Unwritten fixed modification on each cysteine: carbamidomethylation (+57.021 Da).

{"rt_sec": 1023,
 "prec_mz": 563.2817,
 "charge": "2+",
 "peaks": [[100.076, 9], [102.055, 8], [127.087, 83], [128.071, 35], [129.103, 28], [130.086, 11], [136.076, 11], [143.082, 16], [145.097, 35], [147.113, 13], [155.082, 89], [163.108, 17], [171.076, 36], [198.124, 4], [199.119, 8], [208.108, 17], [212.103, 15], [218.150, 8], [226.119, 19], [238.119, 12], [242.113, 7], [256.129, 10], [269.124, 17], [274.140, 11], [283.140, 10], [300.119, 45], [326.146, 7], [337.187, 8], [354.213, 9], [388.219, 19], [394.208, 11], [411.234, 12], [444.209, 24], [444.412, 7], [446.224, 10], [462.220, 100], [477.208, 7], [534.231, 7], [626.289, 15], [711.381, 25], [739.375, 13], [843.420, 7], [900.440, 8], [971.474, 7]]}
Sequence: not identified
Measured neutral mass: 1124.549 Da

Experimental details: Species of origin: Homo sapiens. Sample conditions: material: Achilles tendon; extract: interfascicular matrix (laser capture). Enzyme: trypsin. Run on Q Exactive.